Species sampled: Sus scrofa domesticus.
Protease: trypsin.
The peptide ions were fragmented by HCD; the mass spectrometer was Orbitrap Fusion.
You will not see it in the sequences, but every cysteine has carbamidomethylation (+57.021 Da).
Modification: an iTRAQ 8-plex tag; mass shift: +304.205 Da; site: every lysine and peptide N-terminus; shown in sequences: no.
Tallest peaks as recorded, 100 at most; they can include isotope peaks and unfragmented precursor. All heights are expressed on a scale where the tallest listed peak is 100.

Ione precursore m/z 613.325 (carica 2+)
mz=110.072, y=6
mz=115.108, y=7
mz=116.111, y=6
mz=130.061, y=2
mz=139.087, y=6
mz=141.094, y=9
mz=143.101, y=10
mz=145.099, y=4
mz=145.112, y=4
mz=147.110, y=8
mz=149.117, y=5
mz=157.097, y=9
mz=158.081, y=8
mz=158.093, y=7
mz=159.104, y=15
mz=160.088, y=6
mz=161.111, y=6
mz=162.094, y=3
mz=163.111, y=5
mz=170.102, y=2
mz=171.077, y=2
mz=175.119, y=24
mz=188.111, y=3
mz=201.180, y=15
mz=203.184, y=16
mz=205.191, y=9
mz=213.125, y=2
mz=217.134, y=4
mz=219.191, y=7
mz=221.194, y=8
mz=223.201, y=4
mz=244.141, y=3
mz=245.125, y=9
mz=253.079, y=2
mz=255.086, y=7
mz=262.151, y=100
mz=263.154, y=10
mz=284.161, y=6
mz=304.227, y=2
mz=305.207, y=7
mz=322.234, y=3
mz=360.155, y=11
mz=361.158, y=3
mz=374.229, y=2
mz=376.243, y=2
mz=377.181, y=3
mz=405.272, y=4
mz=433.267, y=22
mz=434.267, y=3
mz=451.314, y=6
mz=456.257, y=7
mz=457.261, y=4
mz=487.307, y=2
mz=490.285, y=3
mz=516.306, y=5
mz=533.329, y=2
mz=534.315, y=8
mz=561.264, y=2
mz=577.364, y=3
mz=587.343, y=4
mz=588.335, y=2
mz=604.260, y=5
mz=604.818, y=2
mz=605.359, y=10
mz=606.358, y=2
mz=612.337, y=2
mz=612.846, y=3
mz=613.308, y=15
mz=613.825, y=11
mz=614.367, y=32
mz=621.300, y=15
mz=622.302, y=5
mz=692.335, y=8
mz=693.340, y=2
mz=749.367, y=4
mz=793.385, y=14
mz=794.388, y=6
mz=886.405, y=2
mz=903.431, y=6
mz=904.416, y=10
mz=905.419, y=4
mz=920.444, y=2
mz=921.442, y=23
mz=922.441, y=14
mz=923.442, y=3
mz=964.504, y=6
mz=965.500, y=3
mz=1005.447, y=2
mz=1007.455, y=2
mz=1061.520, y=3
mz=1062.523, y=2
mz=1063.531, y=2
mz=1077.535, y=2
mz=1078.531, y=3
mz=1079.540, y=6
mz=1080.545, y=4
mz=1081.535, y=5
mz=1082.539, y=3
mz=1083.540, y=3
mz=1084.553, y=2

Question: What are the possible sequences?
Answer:
1. QTAPFDSR: 98%

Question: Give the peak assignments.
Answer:
- 115.108: tag reporter
- 116.111: tag reporter
- 158.093: y1-NH3
- 175.119: y1
- 244.141: y2-H2O
- 245.125: y2-NH3
- 262.151: y2
- 263.154: y2 13C
- 360.155: y3-NH3
- 361.158: y3-NH3 13C
- 377.181: y3
- 405.272: a1
- 433.267: b1
- 434.267: b1 13C
- 516.306: b2-H2O
- 534.315: b2
- 577.364: a3
- 587.343: b3-H2O
- 588.335: b3-NH3
- 604.818: precursor-NH3(2+)
- 605.359: b3
- 606.358: b3 13C
- 621.300: y5
- 622.302: y5 13C
- 692.335: y6
- 693.340: y6 13C
- 793.385: y7
- 794.388: y7 13C
- 964.504: b6
- 965.500: b6 13C